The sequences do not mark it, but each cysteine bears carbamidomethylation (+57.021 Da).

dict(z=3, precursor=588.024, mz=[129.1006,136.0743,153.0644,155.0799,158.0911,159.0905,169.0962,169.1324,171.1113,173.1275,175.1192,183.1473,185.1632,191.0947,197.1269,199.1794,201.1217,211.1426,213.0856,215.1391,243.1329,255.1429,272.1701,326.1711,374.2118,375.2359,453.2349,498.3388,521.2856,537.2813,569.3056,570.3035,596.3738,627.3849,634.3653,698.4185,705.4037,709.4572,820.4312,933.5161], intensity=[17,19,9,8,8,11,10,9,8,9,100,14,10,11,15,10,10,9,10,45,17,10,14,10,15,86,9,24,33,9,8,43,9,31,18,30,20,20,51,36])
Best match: KPLSIGLLGNAAELLPR (probable, 90%)
Mods: none
Molecular formula: C80H140N22O22
Share of listed intensity explained: 29%
Bond coverage: 7 of 16
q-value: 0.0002
Protein's organism: Streptomyces rimosus
Residues whose order the peaks leave open: K1-G6, L8-A11
Fragment matches:
175.1192  y1
272.1701  y2
498.3388  y4
627.3849  y5
698.4185  y6
596.3738  b6
709.4572  b7
158.0911  y1-NH3
255.1429  y2-NH3

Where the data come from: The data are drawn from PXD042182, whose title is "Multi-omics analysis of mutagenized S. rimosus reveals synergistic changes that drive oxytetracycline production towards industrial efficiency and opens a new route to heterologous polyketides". Sample species: Streptomyces rimosus subsp. rimosus. Experimental condition: material: cells. The enzyme used for digestion was trypsin. Measurements were performed with Q Exactive HF as the instrument. The software merged each recognised isotope cluster into one peak at charge 1.